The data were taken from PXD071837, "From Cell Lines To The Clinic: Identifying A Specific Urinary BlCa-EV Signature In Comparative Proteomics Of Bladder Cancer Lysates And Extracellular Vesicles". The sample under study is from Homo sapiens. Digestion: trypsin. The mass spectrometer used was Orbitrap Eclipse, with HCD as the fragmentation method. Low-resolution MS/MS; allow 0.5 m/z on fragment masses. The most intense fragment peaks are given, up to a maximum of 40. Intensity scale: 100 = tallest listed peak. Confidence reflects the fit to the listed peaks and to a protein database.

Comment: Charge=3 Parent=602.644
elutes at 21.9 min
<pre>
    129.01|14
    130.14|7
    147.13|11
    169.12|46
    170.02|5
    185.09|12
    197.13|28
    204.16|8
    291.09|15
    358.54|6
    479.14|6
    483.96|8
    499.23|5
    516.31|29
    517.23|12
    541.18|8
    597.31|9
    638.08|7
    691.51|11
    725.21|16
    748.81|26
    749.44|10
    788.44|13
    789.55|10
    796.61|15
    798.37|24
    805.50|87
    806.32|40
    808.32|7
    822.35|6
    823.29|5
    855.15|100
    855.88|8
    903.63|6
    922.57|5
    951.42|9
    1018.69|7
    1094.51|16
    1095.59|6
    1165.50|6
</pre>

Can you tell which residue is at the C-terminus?
K (lysine).

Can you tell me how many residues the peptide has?
18 residues.

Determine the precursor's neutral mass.
A neutral mass of 1804.910 Da follows from (m/z − 1.00728) × 3.

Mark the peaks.
147.13 [y1] | 169.12 [a2] | 197.13 [b2] | 204.16 [y2] | 291.09 [y3] | 499.23 [y6-17] | 516.31 [y6] | 517.23 [y6 isotope] | 691.51 [y14^2] | 748.81 [y15^2] | 788.44 [y9] | 796.61 [y16-18^2] | 805.50 [y16^2] | 855.15 [y17^2] | 1018.69 [b9]

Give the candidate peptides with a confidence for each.
1) PVLDRPPQDSNAPGASGK: 99%

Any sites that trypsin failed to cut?
None present.

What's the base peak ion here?
m/z 855.15: y17^2, the last 17 residues (VLDRPPQDSNAPGASGK), charge 2+.

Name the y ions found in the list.
y1, y2, y3, y6, y9, y14, y15, y16 and y17.